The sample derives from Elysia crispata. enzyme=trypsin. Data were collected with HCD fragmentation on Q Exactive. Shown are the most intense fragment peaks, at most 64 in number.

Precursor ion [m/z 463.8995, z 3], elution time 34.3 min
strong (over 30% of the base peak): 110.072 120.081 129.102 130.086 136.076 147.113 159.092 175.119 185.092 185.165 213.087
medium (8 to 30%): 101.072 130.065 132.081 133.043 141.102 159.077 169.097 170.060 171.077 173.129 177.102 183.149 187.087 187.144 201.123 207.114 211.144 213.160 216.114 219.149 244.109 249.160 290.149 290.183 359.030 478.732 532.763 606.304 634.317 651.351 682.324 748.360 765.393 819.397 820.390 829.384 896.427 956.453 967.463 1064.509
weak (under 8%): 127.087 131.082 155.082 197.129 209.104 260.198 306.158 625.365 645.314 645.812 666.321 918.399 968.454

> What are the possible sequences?
LPDPAMADRFEK, 99%

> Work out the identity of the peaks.
y1 147.113
y6 765.393
y7 896.427
y9 1064.509
y9++ 532.763
b2 211.144
b9 967.463
y1-H2O 129.102
y1-NH3 130.086
y6-NH3 748.360
a2 183.149
imm(F) 120.081

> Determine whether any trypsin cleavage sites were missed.
1, C-terminal to R9.